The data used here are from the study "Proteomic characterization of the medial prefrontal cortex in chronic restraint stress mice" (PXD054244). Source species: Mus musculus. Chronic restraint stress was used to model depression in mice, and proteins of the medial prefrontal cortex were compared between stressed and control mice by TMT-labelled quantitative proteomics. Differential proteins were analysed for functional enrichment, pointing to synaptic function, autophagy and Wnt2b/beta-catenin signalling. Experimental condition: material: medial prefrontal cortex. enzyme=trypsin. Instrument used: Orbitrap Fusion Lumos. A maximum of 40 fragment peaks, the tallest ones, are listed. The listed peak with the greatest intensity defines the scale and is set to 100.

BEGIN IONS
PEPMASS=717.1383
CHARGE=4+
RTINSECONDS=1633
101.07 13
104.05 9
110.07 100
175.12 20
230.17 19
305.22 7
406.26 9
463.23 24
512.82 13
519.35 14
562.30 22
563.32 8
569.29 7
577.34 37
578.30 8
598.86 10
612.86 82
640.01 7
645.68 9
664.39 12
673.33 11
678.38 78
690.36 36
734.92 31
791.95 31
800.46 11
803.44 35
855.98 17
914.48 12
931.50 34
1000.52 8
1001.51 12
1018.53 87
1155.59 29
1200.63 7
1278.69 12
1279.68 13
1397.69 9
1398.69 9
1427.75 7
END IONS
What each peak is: 101.07 imm. Q, 104.05 imm. M, 110.07 imm. H, 175.12 y1, 305.22 tag ion, 463.23 y4, 512.82 b4++, 562.30 y5, 569.29 y10-H2O++, 577.34 b5++, 578.30 y10++, 612.86 b6++, 645.68 b12+++, 673.33 y6-NH3, 678.38 b7++, 690.36 y6, 734.92 b8++, 791.95 b9++, 803.44 y7, 855.98 b10++, 914.48 y8-NH3, 931.50 y8, 1000.52 y9-H2O, 1001.51 y9-NH3, 1018.53 y9, 1155.59 y10, 1397.69 y12, 1398.69 y12 iso1
Sequence: (tmtpro)-GK(tmtpro)TEEAMLNQHSQLQVSSNR [secure]
Formula: C107[13C]14H203N33[15N]4O40S
Calculated mass: 2864.5060 Da
Precursor mass error: +6.3 ppm
Protein: Prickle-like protein 2 (Prickle2, Q80Y24)
Protein positions: 345-364
Species: Mus musculus
Order not shown by the fragments: G1-E4, S17-N19